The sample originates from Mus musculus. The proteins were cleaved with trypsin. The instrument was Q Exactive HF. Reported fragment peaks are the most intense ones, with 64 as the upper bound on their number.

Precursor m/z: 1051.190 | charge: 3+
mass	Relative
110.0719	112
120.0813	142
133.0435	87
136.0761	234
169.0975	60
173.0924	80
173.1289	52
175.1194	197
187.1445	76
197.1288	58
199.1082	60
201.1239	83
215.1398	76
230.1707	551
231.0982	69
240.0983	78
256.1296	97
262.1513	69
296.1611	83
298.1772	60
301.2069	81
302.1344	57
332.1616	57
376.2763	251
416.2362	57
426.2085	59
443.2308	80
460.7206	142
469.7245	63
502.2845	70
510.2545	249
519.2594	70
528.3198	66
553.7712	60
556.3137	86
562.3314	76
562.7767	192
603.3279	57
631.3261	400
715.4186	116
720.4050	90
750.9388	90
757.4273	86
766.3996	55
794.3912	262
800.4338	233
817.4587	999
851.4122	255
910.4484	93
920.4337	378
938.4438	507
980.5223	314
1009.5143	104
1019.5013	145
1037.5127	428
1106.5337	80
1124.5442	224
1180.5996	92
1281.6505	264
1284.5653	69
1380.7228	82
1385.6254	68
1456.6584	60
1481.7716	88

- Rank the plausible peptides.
    (tmt)-ASNEYGSVSC(cam)TATLTVTEAYPPTFLSR - 99%

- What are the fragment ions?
  120.0813 = immonium F | 133.0435 = immonium C(cam) | 136.0761 = immonium Y | 173.0924 = int(TA) | 173.1289 = int(TV-CO) | 175.1194 = y1 | 187.1445 = int(TL-CO) | 197.1288 = int(TL-H2O) | 199.1082 = int(PT) | 201.1239 = int(TV) | 215.1398 = int(TL) | 230.1707 = whole tag | 231.0982 = int(TE) | 262.1513 = y2 | 296.1611 = int(PPT) | 301.2069 = b1 | 302.1344 = int(TEA) | 332.1616 = int(AYP) | 443.2308 = int(PPTF) | 502.2845 = b3 | 556.3137 = int(PPTFL) | 603.3279 = a4 | 631.3261 = b4 | 720.4050 = y6 | 766.3996 = a5 | 794.3912 = b5 | 800.4338 = y7-NH3 | 817.4587 = y7 | 851.4122 = b6 | 910.4484 = a7 | 920.4337 = b7-H2O | 938.4438 = b7 | 980.5223 = y8 | 1009.5143 = a8 | 1019.5013 = b8-H2O | 1037.5127 = b8 | 1106.5337 = b9-H2O | 1124.5442 = b9 | 1180.5996 = y10 | 1281.6505 = y11 | 1284.5653 = b10 | 1380.7228 = y12 | 1385.6254 = b11 | 1456.6584 = b12 | 1481.7716 = y13

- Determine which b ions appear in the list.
  b1, b3, b4, b5, b6, b7, b8, b9, b10, b11 and b12.

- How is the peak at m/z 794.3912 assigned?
  For m/z 794.3912, the assignment is b5: the first 5 residues (ASNEY), charge 1+.